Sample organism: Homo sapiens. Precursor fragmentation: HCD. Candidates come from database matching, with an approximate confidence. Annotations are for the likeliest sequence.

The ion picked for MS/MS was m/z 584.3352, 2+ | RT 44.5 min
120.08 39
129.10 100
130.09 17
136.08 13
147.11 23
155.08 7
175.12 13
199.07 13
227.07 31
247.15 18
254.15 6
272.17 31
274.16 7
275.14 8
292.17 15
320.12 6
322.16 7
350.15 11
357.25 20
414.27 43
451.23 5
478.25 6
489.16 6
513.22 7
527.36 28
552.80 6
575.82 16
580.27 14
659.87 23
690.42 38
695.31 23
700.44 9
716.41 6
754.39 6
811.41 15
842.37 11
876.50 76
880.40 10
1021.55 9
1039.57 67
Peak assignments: 147.11 y1 | 357.25 y3 | 414.27 y4 | 527.36 y5 | 690.42 y6 | 876.50 y7 | 1039.57 y8 | 292.17 b2 | 478.25 b3 | 754.39 b5 | 811.41 b6 | 1021.55 b8 | 129.10 y1-H2O | 130.09 y1-NH3 | 274.16 b2-H2O | 275.14 b2-NH3 | 575.82 prec-NH3++ | 155.08 GP internal | 322.16 YW-CO internal | 350.15 YW internal | 513.22 YWY internal | 136.08 immonium Y
Best hit: KYWYLGPLK, probability 0.99
Modifications: none
Formula: C60H86N12O12
Calculated mass: 1166.6488 Da
Intensity explained: 67%
Cleavages seen: 7 of 8
Organism: Homo sapiens
Measured neutral mass: 1166.656 Da
Order taken from the database: P7-L8